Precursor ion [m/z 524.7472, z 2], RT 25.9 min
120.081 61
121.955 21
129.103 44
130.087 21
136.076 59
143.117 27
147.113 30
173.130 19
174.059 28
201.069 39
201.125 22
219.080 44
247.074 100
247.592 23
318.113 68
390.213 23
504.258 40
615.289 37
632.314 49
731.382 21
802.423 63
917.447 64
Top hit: MDAVQNWGK
Posterior probability: 99%
Error: -0.9 ppm
Matched intensity: 67%
Organism: Homo sapiens
Specificity: one end was not made by the enzyme
Residues the ladder does not order: W7-G8
Assignments: 129.103 = y1-H2O; 130.087 = y1-NH3; 147.113 = y1; 219.080 = a2; 247.074 = b2; 318.113 = b3; 390.213 = y3; 504.258 = y4; 615.289 = y5-NH3; 632.314 = y5; 731.382 = y6; 802.423 = y7; 917.447 = y8

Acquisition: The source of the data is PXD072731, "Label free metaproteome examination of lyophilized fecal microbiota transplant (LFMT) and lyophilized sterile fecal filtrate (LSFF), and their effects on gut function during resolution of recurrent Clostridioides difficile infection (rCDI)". The sample was prepared from Homo sapiens. The sample was digested using trypsin. MS instrument: Orbitrap Exploris 480 | fragmentation: HCD.